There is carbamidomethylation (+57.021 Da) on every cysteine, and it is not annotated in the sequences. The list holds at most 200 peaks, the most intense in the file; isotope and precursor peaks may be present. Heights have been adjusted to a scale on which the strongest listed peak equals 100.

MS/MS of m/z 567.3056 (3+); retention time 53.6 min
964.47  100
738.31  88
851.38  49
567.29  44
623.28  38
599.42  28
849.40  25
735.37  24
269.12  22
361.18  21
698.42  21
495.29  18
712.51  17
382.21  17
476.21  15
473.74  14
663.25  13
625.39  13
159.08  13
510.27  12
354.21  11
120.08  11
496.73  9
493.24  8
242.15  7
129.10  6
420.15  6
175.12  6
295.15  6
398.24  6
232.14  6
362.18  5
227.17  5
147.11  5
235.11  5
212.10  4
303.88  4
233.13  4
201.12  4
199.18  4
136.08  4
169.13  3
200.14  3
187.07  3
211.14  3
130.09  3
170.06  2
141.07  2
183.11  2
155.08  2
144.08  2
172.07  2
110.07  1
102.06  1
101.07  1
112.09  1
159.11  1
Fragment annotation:
y8: 964.47
y6: 738.31
y7: 851.38
y5: 623.28
PGN internal: 269.12
y3: 361.18
PGNIL internal: 495.29
PGNI internal: 382.21
y4: 476.21
y8-H2O++: 473.74
b5: 510.27
imm(F): 120.08
b5-NH3: 493.24
b2: 242.15
y1: 175.12
GNIL internal: 398.24
y2: 232.14
y3 M+1: 362.18
IL internal: 227.17
IL-CO internal: 199.18
EG internal: 187.07
PG internal: 155.08
GN internal: 172.07
imm(E): 102.06
imm(Q): 101.07
imm(R-NH3): 112.09
Proposed peptide: LQPGNILLLDFDEGR [almost certain]
Modified residues: none
Calculated monoisotopic mass: 1698.8941 Da
Error: +0.5 ppm
Bonds covered: 10 of 14
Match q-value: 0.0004
Neutral mass: 1698.895 Da
Order taken from the database: L1-Q2, P3-N5

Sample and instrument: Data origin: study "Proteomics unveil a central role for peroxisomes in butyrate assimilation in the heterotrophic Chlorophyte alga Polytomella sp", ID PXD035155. Sample from Polytomella sp. SAG 198.80. The study asks which metabolic pathways let the non-photosynthetic green alga Polytomella sp. assimilate butyrate, a volatile fatty acid found in dark fermentation effluents. Cells were grown on acetate or butyrate at 1 gC/L, sampled in exponential phase and compared by label-free quantitative proteomics, with three biological replicates per carbon source. Experimental condition: strain: SAG 198.80; material: cells; medium: HAP medium with acetate (1 gC/L); time: exponential growth phase. Digestion was done with trypsin. MS used: Q Exactive HF.